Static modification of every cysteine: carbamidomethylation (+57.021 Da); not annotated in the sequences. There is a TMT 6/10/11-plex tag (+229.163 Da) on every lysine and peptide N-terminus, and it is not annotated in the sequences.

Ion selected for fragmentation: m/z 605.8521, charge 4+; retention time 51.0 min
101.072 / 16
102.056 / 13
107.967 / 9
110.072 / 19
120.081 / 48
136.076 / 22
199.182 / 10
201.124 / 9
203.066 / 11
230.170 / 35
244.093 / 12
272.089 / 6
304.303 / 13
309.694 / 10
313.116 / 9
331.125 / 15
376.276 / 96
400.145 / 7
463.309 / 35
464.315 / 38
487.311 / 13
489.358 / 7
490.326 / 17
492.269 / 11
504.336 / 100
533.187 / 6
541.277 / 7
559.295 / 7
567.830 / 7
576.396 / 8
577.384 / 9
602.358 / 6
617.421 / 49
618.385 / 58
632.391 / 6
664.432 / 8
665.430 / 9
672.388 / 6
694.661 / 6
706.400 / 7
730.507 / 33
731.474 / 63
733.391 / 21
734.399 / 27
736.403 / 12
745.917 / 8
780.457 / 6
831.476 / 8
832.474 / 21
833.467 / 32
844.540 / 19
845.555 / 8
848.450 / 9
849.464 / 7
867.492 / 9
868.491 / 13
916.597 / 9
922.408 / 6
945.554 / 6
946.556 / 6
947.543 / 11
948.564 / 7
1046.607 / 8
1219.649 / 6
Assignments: 376.276 is y1, 504.336 is y2, 617.421 is y3, 730.507 is y4, 916.597 is y6, 490.326 is b2, 618.385 is b3, 731.474 is b4, 844.540 is b5, 1046.607 is b7, 487.311 is y2-NH3, 736.403 is y11-H2O²⁺, 201.124 is int. LS, 203.066 is int. SD, 244.093 is int. DQ, 313.116 is int. SDQ-H2O, 331.125 is int. SDQ, 101.072 is Q immonium, 120.081 is F immonium, 230.170 is intact tag
Proposed sequence: FIQLLSDQSDQSVLIQK (firm)
Formula: C103[13C]8H184N24[15N]2O33; Calculated mass: 2419.3728 Da; Precursor error: +2.7 ppm; Share of listed intensity explained: 56%; Bond coverage: 10 of 16; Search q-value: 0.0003

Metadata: In terms of species, the sample is from Rattus norvegicus. The sample: material: adenohypophysis; multiplexed conditions: negative control and GnRH (gonadorelin) treated. The protease used was trypsin. Note that the data were acquired on Q Exactive HF with HCD fragmentation.